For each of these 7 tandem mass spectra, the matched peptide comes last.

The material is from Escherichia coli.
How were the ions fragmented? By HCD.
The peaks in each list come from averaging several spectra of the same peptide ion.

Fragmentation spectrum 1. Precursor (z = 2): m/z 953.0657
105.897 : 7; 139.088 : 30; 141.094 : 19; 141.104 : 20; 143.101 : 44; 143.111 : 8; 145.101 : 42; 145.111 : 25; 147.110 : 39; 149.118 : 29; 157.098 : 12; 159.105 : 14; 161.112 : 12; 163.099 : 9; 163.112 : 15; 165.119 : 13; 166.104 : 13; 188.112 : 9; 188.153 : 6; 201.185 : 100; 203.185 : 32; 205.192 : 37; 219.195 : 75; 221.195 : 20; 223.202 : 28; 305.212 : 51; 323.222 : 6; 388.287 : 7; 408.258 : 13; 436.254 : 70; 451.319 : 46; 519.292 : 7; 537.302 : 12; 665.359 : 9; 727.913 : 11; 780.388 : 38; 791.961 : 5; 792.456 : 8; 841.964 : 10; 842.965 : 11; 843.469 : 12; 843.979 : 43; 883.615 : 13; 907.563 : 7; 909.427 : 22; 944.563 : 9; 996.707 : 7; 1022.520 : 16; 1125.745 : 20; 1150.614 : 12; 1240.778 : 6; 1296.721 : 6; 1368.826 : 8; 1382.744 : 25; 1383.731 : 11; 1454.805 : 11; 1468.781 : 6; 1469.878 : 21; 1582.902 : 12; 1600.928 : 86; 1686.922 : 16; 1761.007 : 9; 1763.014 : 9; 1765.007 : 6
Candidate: [+304.2054]-MTQDELK[+304.2054]K[+304.2054]
Posterior probability: 99%
Order not shown by the fragments: none
Peak annotations: b1 (436.254), whole tag (305.212), y1 (451.319), b4 (780.388), b5 (909.427), y7 (1469.878), y4 (1125.745), b6 (1022.520), a1 (408.258), y2 (883.615), b2 (537.302), b7 (1454.805), b7++ (727.913), prec-NH3++ (944.563), b3 (665.359), y6 (1368.826), y3 (996.707), b2-H2O (519.292), y5 (1240.778)

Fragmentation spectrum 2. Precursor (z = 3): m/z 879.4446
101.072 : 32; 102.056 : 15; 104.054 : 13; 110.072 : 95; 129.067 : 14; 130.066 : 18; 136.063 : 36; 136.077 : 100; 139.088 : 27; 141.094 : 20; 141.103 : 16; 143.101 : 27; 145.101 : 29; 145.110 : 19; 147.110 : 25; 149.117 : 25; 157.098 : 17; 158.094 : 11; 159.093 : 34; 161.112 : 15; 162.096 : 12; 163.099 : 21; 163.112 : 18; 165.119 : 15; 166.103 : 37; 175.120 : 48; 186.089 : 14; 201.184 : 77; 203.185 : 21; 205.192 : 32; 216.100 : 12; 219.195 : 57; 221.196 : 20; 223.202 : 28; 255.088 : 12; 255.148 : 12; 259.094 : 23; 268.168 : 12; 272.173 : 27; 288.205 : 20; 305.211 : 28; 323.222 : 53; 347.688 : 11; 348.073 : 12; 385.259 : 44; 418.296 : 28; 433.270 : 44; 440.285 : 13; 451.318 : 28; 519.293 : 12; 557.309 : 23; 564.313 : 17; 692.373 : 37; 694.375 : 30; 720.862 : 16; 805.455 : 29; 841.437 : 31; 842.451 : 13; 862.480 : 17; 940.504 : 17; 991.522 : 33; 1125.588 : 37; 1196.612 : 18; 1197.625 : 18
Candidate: [+304.2054]-QMQIGEYTNAAGQVFHGDIPR
Posterior probability: 99%
Order not shown by the fragments: Y7-A10, G12-Q13, G17-D18
Peak annotations: imm(Y) (136.077), imm(H) (110.072), y1 (175.120), y3 (385.259), b1 (433.270), y10 (1125.588), b3 (692.373), b6 (991.522), imm(Q) (101.072), y7 (841.437), y6 (694.375), b4 (805.455), whole tag (305.211), y2 (272.173), y5 (557.309), y11 M+1 (1197.625), y11 (1196.612), y8 (940.504), b5 (862.480), b2 (564.313), imm(E) (102.056), int. NA (186.089), int. AG (129.067), imm(M) (104.054), y7 M+1 (842.451), int. TN (216.100), y2-NH3 (255.148), y6++ (347.688), y1-NH3 (158.094)

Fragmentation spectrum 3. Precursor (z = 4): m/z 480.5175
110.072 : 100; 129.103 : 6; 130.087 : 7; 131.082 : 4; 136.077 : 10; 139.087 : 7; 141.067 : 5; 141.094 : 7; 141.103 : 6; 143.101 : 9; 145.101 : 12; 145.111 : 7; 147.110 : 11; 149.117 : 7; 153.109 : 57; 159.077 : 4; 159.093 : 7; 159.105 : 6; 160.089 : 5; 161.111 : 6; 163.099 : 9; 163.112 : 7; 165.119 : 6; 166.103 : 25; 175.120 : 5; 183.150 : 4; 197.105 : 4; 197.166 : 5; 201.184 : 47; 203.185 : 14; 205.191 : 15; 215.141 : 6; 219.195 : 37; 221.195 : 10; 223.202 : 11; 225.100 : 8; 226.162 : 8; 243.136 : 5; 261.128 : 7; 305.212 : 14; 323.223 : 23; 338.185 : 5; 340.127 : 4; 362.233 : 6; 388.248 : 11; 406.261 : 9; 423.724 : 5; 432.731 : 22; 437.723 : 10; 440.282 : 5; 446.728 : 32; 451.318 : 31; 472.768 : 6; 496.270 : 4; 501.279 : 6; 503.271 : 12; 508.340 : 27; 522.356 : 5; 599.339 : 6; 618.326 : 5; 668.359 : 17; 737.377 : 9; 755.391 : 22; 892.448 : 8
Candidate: [+304.2054]-TFDSHLFTGTGK[+304.2054]
Posterior probability: 99%
Order not shown by the fragments: F2-D3, F7-T10
Peak annotations: imm(H) (110.072), b5++ (446.728), y1 (451.318), y2 (508.340), b4 (755.391), b3 (668.359), whole tag (305.212), b6++ (503.271), b5-H2O++ (437.723), b4-H2O (737.377), b1 (406.261), b5 (892.448), y1++ (226.162), int. SHL (338.185), b8-H2O++ (618.326), int. DSH (340.127)

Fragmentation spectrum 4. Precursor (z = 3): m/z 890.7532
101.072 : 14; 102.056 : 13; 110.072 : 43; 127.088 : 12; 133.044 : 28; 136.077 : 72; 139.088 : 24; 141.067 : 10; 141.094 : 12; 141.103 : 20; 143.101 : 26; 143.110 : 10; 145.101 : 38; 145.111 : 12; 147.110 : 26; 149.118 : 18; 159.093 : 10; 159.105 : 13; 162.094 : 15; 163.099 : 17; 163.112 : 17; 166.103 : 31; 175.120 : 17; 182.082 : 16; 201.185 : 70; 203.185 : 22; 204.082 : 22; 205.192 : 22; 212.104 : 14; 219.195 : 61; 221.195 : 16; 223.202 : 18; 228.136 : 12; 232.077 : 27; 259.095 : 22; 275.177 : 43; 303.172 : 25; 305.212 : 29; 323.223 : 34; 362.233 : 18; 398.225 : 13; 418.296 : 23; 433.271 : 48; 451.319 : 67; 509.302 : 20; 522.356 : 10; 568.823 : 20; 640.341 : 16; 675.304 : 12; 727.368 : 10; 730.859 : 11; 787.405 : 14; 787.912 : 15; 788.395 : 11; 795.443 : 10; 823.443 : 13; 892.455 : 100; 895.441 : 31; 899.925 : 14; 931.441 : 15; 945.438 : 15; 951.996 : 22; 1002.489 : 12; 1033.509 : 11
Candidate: [+304.2054]-QPQHILDMC[+57.0215]TGSGC[+57.0215]IAIAC[+57.0215]AY
Posterior probability: 90%
Order not shown by the fragments: P2-H4, I5-D7, M8-C14, I15-A20
Peak annotations: imm(Y) (136.077), b1 (433.271), imm(H) (110.072), whole tag (305.212), imm(C(cam)) (133.044), b7++ (568.823), y1 (182.082), b14++ (945.438), imm(Q) (101.072), b4++ (398.225), b4 (795.443)

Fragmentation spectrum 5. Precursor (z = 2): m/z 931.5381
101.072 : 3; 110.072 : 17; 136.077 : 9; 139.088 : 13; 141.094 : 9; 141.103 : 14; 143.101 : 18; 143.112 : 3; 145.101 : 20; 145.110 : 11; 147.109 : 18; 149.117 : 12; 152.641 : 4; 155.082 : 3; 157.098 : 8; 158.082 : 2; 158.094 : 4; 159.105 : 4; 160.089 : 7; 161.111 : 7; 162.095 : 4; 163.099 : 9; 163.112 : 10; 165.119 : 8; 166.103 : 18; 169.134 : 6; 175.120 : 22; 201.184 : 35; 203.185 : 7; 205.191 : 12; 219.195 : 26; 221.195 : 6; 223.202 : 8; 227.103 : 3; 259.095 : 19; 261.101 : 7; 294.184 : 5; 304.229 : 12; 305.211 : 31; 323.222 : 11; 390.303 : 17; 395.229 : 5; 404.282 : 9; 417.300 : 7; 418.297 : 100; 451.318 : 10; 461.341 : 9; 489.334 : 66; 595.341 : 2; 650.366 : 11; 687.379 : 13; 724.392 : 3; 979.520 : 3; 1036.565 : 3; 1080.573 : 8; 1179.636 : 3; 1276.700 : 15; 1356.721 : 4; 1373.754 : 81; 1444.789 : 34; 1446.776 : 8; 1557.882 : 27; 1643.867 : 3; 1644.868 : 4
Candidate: [+304.2054]-LAPPVTTVEAAVAYR
Posterior probability: 99%
Order not shown by the fragments: T7-E9, A10-Y14
Peak annotations: b1 (418.297), y13 (1373.754), b2 (489.334), y14 (1444.789), whole tag (305.211), y1 (175.120), a1 (390.303), y12 (1276.700), y13++ (687.379), y6 (650.366), a2 (461.341), imm(Y) (136.077), y10 (1080.573), int. PPVT (395.229), int. PPV (294.184), y13-NH3 (1356.721), y1-NH3 (158.094), y9 (979.520), y11 (1179.636), int. PPVTTV (595.341)

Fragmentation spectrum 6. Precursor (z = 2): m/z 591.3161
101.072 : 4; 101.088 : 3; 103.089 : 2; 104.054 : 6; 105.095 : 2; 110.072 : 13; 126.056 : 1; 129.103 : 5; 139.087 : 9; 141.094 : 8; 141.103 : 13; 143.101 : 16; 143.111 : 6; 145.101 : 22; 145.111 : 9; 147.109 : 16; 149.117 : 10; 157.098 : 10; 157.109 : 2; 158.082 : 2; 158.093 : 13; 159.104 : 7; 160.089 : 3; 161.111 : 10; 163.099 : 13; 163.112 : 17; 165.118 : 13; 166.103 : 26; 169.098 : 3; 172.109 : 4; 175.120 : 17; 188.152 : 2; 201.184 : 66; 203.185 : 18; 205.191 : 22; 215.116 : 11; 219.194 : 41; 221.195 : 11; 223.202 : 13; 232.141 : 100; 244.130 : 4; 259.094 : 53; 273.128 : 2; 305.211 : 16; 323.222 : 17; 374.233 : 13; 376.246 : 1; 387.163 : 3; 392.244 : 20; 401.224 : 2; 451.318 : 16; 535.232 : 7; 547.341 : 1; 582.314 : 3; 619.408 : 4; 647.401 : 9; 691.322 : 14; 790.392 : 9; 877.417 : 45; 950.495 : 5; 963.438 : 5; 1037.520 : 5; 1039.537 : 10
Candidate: [+304.2054]-SVGVMGDGR
Posterior probability: 99%
Order not shown by the fragments: G3-V4, M5-D7
Peak annotations: y2 (232.141), b1 (392.244), y1 (175.120), whole tag (305.211), y7 (691.322), y1-NH3 (158.093), y2-NH3 (215.116), y8 (790.392), b4 (647.401), y5 (535.232), imm(M) (104.054), b7 (950.495), a4 (619.408), y4-NH3 (387.163), prec-H2O++ (582.314), y1-H2O (157.109)

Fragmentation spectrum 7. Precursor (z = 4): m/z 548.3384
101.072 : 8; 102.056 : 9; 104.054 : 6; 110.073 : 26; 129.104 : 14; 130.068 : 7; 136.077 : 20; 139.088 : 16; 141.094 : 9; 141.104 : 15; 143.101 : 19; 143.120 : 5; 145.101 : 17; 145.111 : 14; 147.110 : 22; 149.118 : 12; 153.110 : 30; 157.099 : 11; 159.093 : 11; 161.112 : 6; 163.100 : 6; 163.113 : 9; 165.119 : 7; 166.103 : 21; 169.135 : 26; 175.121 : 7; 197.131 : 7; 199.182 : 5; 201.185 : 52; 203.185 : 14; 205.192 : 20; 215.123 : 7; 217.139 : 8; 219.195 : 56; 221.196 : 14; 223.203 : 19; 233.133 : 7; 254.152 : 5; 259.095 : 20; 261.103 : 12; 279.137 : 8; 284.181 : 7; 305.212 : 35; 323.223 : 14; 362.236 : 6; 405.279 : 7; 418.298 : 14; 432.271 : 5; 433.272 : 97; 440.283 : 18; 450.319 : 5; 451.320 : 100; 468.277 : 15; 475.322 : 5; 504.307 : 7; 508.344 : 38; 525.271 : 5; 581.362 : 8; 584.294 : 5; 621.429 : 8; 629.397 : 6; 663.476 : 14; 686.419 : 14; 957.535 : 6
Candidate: [+304.2054]-QPVGVGDVTSGLLLVK[+304.2054]
Posterior probability: 90%
Order not shown by the fragments: P2-V3, V5-D7, V8-L13, L14-V15
Peak annotations: y1 (451.320), b1 (433.272), y7-H2O++ (508.344), whole tag (305.212), b4 (686.419), y3 (663.476), imm(Q) (101.072), a1 (405.279), b7 (957.535), b3 (629.397), int. PVG (254.152), int. PVGVGD (525.271)